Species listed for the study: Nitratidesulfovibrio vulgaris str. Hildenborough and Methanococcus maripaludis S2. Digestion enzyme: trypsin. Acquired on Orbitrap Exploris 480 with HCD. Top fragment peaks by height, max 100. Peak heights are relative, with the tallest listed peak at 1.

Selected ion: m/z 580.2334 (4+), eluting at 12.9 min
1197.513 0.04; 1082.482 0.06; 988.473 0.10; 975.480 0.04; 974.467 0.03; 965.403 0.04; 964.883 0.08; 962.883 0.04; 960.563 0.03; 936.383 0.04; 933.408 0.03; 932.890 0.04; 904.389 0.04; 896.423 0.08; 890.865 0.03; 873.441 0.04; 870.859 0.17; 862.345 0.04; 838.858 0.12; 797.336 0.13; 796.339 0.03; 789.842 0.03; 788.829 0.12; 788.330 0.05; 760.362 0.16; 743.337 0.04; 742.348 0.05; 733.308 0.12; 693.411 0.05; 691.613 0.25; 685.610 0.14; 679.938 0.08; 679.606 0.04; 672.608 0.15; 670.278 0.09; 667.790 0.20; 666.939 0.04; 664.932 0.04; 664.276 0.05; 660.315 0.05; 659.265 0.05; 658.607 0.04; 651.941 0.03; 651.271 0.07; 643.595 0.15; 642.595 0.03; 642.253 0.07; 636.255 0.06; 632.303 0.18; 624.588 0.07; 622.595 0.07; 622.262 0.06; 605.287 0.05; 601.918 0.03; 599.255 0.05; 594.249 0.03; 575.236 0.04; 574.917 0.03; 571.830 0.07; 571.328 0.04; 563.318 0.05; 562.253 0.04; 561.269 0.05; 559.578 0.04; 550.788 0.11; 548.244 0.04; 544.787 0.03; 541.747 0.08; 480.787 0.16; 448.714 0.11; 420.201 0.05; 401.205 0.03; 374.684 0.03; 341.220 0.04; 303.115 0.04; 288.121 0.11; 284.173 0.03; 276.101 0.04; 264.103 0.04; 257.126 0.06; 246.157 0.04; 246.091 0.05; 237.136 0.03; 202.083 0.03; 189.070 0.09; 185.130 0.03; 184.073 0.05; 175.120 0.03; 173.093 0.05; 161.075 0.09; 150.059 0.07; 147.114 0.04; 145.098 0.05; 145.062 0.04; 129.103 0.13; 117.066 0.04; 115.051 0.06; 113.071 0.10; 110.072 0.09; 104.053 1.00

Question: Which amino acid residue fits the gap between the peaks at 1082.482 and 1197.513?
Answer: The peaks are 115.031 apart, matching aspartate (D) with residue mass 115.027.

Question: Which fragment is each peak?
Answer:
ion	m/z
Imm-M	104.053
y(19)^3+	691.613
y(12)^2+	667.790
y(15)^2+	870.859
y(18)^3+	672.608
y(17)^3+	643.595
b(20)^3+	685.610
y(14)^2+	797.336
y(13)^2+	733.308
y(15)-CH4SO^2+	838.858
y(14)-NH3^2+	788.829
y(8)^2+	448.714
internal-GM-CO	161.075
Imm-H	110.072
internal-GM	189.070
y(8)	896.423
y(17)^2+	964.883
y(10)^2+	541.747
y(1)	150.059
y(16)^3+	624.588
y(10)	1082.482
b(2)	115.051
b(3)	246.091
internal-GSG-H2O	184.073
y(11)^2+	599.255
y(6)	742.348
y(14)-H2O^2+	788.330
y(7)^2+	420.201
y(5)	605.287
y(15)-NH3^2+	862.345
internal-GS	145.062
y(17)-CH4SO^2+	932.890
internal-M(+15.99)Q	276.101
y(11)	1197.513
y(16)^2+	936.383
internal-GS-CO	117.066
y(2)	264.103
b(4)	303.115
internal-GSG	202.083

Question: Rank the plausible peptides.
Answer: GGMGSGMM(+15.99)QMHDGEGPHRGQNM, probability 90%; or GGMGSGM(+15.99)MQMHDGEGPHRGQNM, probability 5%
Same sequence; the site is what is uncertain.

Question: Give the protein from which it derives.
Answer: Zinc resistance-associated protein homolog (DVU_3384, Q725P0, Nitratidesulfovibrio vulgaris), residues 152 to 173.

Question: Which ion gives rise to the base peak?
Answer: The ion observed at m/z 104.053 is Imm-M. It represents the immonium ion of methionine.